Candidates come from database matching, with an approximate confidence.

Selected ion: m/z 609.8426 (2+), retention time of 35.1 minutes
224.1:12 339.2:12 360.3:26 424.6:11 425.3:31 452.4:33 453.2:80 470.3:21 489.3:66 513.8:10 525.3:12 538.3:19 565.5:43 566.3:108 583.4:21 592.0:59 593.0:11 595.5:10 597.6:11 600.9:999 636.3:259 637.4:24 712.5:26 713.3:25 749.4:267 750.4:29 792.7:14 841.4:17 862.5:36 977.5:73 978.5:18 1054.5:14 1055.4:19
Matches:
* QLDIIFENVK: 0.99
Modifications: none; Calculated monoisotopic mass: 1217.6656 Da; Mass error: +4.1 ppm; Source protein: carboxypeptidase Taq (Tb11.02.0100, Q386R0); Location: 168-177; Organism: Trypanosoma brucei; Observed mass: 1217.671 Da
Explained peaks:
224.1 12 n/a
339.2 12 b3-H2O
360.3 26 y3
424.6 11 n/a
425.3 31 n/a
452.4 33 b4-H2O
453.2 80 b4-NH3
470.3 21 b4
489.3 66 y4
513.8 10 n/a
525.3 12 n/a
538.3 19 n/a
565.5 43 n/a
566.3 108 b5-NH3
583.4 21 b5
592.0 59 n/a
593.0 11 n/a
595.5 10 n/a
597.6 11 n/a
600.9 999 p-H2O^2
636.3 259 y5
637.4 24 y5 isotope
712.5 26 b6-H2O
713.3 25 n/a
749.4 267 y6
750.4 29 y6 isotope
792.7 14 n/a
841.4 17 b7-H2O
862.5 36 y7
977.5 73 y8
978.5 18 y8 isotope
1054.5 14 n/a
1055.4 19 n/a

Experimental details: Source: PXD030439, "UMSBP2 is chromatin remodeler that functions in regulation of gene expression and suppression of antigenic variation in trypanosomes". Species sampled: Trypanosoma brucei. The sample: material: cell lysate; treatment: affinity pull-down with TbUMSBP2 bait; extract: high-salt eluate, SDS-PAGE gel band, tryptic digest. The digestion used trypsin. Instrument used: LTQ Orbitrap. Fragmentation used: CID. Fragment tolerance: 0.5 m/z.